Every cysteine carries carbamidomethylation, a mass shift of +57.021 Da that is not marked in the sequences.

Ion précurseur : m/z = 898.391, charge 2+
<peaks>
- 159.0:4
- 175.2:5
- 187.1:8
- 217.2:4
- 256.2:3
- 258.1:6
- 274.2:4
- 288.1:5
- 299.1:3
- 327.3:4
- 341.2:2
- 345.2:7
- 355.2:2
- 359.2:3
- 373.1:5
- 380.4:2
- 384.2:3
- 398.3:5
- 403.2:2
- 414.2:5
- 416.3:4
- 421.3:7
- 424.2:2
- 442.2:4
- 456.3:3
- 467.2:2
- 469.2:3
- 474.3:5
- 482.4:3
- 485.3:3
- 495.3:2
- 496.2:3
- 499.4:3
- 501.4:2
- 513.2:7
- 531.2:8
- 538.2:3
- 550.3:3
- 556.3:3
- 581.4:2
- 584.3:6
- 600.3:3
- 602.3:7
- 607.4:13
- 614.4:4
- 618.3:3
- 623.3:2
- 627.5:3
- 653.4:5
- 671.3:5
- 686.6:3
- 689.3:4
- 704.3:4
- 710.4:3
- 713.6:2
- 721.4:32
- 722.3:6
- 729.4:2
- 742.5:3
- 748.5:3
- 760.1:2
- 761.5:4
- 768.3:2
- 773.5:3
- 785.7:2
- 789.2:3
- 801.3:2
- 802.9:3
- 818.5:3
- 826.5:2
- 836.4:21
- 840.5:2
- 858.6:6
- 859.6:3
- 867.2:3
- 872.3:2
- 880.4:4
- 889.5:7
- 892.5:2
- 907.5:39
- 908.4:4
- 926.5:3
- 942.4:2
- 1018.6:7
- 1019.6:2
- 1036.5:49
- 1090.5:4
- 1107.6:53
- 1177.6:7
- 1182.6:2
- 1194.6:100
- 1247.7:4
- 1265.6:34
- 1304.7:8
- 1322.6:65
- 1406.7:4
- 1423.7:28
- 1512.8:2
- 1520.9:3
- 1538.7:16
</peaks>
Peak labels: 175.2 (y1 +R), 274.2 (y2 +V), 421.3 (y3 +F), 550.3 (y4 +E), 607.4 (y5 +G), 721.4 (y6 +N), 836.4 (y7 +D), 907.5 (y8 +A), 1036.5 (y9 +E), 1107.6 (y10 +A), 1194.6 (y11 +S), 1265.6 (y12 +A), 1322.6 (y13 +G), 1423.7 (y14 +T), 1538.7 (y15 +D), 187.1 (b2 +DA), 258.1 (b3 +A), 373.1 (b4 +D), 474.3 (b5 +T), 531.2 (b6 +G), 602.3 (b7 +A), 689.3 (b8 +S), 704.3 (y6-NH3), 1018.6 (y9-H2O), 1090.5 (y10-NH3), 1177.6 (y11-NH3), 1247.7 (y12-H2O), 1304.7 (y13-H2O), 1406.7 (y14-NH3), 355.2 (b4-H2O), 456.3 (b5-H2O), 513.2 (b6-H2O), 584.3 (b7-H2O), 671.3 (b8-H2O), 942.4 (b11-H2O), 345.2 (a4), 722.3 (y6 iso1), 908.4 (y8 iso1)
Sequences that fit:
* DAADTGASAEADNGEFVR - 0.99
Modifications: none
Elemental formula: C72H110N22O32
Neutral mass: 1794.767 Da
Order not fixed by the main ion series: D1-A2

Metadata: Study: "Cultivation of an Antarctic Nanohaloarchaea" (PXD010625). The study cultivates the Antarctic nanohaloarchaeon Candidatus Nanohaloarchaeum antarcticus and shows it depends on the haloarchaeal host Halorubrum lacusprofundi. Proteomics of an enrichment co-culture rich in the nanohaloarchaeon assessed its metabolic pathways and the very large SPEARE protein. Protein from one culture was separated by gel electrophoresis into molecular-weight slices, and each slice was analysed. The sample: run type: fraction series; organism: Candidatus Nanohaloarchaeum antarcticus with Halorubrum lacusprofundi (enrichment co-culture); material: cells (whole cell protein extract); extract: SDS-PAGE gel slice, in-gel trypsin digest; fraction: gel slice 95-175 kDa. Digestion: trypsin. What were the spectra measured on? Orbitrap Fusion Lumos. Expect fragment mass errors of up to 0.5 m/z.